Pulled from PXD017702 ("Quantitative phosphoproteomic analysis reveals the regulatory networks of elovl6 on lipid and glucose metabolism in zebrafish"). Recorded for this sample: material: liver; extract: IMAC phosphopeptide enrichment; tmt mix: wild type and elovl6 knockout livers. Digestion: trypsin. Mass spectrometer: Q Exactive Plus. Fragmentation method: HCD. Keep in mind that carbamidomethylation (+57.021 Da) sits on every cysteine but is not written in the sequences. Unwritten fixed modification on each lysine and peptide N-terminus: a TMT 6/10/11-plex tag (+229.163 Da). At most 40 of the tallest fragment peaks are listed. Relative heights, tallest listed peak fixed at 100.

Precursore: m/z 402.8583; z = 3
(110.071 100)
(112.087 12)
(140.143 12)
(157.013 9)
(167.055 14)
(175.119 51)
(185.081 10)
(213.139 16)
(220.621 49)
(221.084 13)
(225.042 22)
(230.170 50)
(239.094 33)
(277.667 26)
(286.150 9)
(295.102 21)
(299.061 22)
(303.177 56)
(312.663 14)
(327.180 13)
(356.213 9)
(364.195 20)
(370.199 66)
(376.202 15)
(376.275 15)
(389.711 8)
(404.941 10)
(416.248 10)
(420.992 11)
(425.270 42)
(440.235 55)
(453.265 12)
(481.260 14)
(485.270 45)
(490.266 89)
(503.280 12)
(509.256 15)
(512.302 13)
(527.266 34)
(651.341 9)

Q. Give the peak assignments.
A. 175.119 -> y(1) +R | 303.177 -> y(2) +Q | 440.235 -> y(3) +H | 220.621 -> y(3)++ | 527.266 -> y(4) +S | 312.663 -> y(5)++ +P | 416.248 -> b(1) +W | 286.150 -> y(2)-NH3 | 509.256 -> y(4)-H2O | 485.270 -> b(2)-H3PO4 | 370.199 -> precursor-H3PO4+++ | 110.071 -> imm. H | 112.087 -> imm. R-NH3 | 230.170 -> cleaved tag

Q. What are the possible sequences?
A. WS(ph)PSHQR - fairly high

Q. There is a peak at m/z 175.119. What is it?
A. Peak at m/z 175.119, assigned y(1): the last residue (R), charge 1+.

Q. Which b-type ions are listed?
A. b1.